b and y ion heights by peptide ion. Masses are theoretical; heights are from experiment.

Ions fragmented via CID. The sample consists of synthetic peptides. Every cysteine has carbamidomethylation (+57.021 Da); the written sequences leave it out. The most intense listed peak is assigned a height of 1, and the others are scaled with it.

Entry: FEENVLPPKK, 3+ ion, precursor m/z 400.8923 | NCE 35
138.108 = 0.01 <y2++>
147.113 = 0.02 <y1>
235.160 = 0.09 <y4++>
275.208 = 0.01 <y2>
277.118 = 0.06 <b2>
291.702 = 0.03 <y5++>
341.237 = 0.03 <y6++>
372.261 = 0.07 <y3>
406.161 = 0.01 <b3>
462.779 = 0.16 <y8++>
469.313 = 1.00 <y4>
520.204 = 0.05 <b4>
527.301 = 0.07 <y9++>
527.782 = 0.04 <b9++>
582.397 = 0.03 <y5>
619.272 = 0.57 <b5>
681.466 = 0.01 <y6>
732.356 = 0.02 <b6>
795.509 = 0.01 <y7>
829.409 = 0.01 <b7>
924.551 = 0.01 <y8>
926.462 = 0.01 <b8>

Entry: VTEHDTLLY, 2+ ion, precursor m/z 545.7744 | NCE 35
182.081 = 0.33 <y1>
201.123 = 0.01 <b2>
234.116 = 0.01 <b4++>
291.630 = 0.01 <b5++>
295.165 = 0.23 <y2>
330.166 = 0.01 <b3>
342.153 = 0.01 <b6++>
398.695 = 0.02 <b7++>
408.249 = 0.02 <y3>
455.237 = 0.36 <b8++>
467.225 = 0.01 <b4>
509.297 = 0.01 <y4>
582.252 = 0.01 <b5>
624.324 = 0.01 <y5>
683.299 = 0.03 <b6>
761.383 = 0.01 <y6>
796.384 = 0.42 <b7>
890.425 = 0.01 <y7>
909.468 = 1.00 <b8>
991.473 = 0.01 <y8>

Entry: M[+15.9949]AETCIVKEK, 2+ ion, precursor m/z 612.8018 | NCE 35
219.080 = 0.31 <b2>
276.155 = 0.26 <y2>
348.122 = 0.28 <b3>
388.720 = 0.02 <y6++>
404.250 = 0.55 <y3>
439.244 = 0.06 <y7++>
449.170 = 0.10 <b4>
475.228 = 0.02 <b8++>
503.319 = 0.53 <y4>
503.766 = 0.53 <y8++>
539.284 = 0.13 <y9++>
539.749 = 0.13 <b9++>
722.285 = 0.23 <b6>
776.433 = 0.41 <y6>
821.353 = 0.29 <b7>
877.481 = 1.00 <y7>
949.448 = 0.07 <b8>
1006.524 = 0.58 <y8>
1077.561 = 0.12 <y9>
1078.491 = 0.39 <b9>

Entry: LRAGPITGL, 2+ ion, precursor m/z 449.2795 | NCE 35
132.102 = 0.04 <y1>
189.123 = 0.34 <y2>
248.156 = 0.01 <b5++>
270.192 = 0.15 <b2>
290.171 = 0.60 <y3>
304.698 = 0.01 <b6++>
341.230 = 0.08 <b3>
355.221 = 0.07 <b7++>
383.732 = 0.39 <b8++>
392.737 = 0.06 <y8++>
398.251 = 0.05 <b4>
403.255 = 0.01 <y4>
495.304 = 0.01 <b5>
500.308 = 0.05 <y5>
557.329 = 0.02 <y6>
608.388 = 1.00 <b6>
628.366 = 0.16 <y7>
709.436 = 0.70 <b7>
766.457 = 0.26 <b8>
784.468 = 0.03 <y8>

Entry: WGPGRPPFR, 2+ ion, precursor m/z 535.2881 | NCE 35
175.119 = 0.25 <y1>
244.108 = 0.04 <b2>
322.187 = 0.02 <y2>
326.172 = 0.04 <b6++>
336.701 = 0.01 <y5++>
341.161 = 0.02 <b3>
365.211 = 0.23 <y6++>
374.698 = 0.01 <b7++>
398.182 = 0.03 <b4>
413.738 = 0.33 <y7++>
419.240 = 0.03 <y3>
442.248 = 0.24 <y8++>
448.232 = 0.04 <b8++>
516.293 = 1.00 <y4>
554.283 = 0.44 <b5>
651.336 = 0.01 <b6>
672.394 = 0.02 <y5>
729.415 = 0.27 <y6>
748.389 = 0.01 <b7>
826.468 = 0.06 <y7>
883.490 = 0.03 <y8>
895.457 = 0.48 <b8>